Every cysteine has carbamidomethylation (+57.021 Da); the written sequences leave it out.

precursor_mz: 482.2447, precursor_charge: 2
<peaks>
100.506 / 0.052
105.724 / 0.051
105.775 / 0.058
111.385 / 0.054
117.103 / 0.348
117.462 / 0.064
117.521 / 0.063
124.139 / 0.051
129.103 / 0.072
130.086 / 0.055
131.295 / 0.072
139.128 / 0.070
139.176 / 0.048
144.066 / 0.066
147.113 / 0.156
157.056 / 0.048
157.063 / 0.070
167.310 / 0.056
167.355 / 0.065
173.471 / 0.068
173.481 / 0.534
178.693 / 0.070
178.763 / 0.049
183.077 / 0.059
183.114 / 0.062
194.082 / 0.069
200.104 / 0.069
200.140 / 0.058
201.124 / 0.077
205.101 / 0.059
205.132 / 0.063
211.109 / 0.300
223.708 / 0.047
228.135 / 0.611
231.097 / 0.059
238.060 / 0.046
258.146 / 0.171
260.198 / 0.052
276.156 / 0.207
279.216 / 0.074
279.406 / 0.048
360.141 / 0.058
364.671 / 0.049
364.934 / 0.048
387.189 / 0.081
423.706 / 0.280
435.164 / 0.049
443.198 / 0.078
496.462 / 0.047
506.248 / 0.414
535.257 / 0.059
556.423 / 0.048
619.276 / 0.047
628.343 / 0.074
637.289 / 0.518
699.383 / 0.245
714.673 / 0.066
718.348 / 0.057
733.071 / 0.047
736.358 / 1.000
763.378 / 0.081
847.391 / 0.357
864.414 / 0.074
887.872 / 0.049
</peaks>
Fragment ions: {"y_1-H2O": 129.103, "y_1-NH3": 130.086, "y_1": 147.113, "a_2": 200.140, "b_2-NH3": 211.109, "b_2": 228.135, "int. TE": 231.097, "y_2-H2O": 258.146, "y_2": 276.156, "int. TEE": 360.141, "y_3-H2O": 387.189, "y_7-H2O²⁺": 423.706, "y_4": 506.248, "y_5-H2O": 619.276, "y_5": 637.289, "y_6-H2O": 718.348, "y_6": 736.358, "y_7-NH3": 847.391, "y_7": 864.414}
Proposed sequence: VQVMTEEK
Match confidence: 99%
Modifications: none
Theoretical neutral mass: 962.4743 Da
Explained intensity: 56%
Bonds covered: 6 of 7
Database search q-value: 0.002
Protein: Catalase (katA, Q72WJ8)
Position in protein: 260-267
Residues the ladder does not order: T5-E6

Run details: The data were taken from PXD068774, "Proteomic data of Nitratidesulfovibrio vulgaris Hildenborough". Derived from Nitratidesulfovibrio vulgaris str. Hildenborough. Conditions of this sample: strain: Hildenborough DSM 644; material: whole cell pellet; treatment: no sulfamethoxazole; dose: 0 µM; medium: hydrogen, acetate, sulfate; time: day 31, late stationary phase; extract: tryptic digest of crude extract. The proteins were cleaved with trypsin. Note that the data were acquired on Orbitrap Fusion with HCD fragmentation.